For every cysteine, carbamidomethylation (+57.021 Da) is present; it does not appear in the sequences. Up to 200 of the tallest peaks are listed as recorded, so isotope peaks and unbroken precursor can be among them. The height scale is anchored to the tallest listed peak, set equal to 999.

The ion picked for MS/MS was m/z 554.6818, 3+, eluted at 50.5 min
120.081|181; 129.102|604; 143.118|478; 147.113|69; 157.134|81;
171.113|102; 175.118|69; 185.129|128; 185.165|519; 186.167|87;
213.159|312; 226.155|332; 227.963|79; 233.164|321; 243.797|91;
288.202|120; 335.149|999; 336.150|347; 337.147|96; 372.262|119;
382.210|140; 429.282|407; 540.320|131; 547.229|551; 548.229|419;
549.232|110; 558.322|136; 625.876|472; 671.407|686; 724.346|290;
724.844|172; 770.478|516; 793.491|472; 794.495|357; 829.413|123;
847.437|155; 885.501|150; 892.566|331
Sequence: GLLKPGLNVVLEGPKK, very high, 99%
Modified residues: none; Monoisotopic mass: 1661.0240 Da; Error: -0.2 ppm; Explained intensity: 58%; Backbone bonds with an ion: 9 of 15; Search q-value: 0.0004; From protein: Probable rRNA-processing protein EBP2 (EBNA1BP2, Q99848)
Ions assigned:
129.102 → y1-H2O
143.118 → a2
147.113 → y1
171.113 → b2
185.165 → VL-CO internal
186.167 → VL-CO internal M+1
213.159 → VL internal
226.155 → KP internal
372.262 → y3
382.210 → PGLN internal
429.282 → y4
540.320 → y5-H2O
558.322 → y5
625.876 → y12(2+)
671.407 → y6
770.478 → y7
793.491 → b8
794.495 → b8 M+1
892.566 → b9

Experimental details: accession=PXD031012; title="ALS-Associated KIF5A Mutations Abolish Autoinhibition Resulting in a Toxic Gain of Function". The material is from Homo sapiens. The sample: strain: SK-N-AS; material: cell lysate; treatment: anti-V5 immunoprecipitation; time: 24 h after transfection; extract: V5 immunoprecipitate eluate; method: nanoLC C18, positive mode, DDA, Q Exactive. enzyme=trypsin.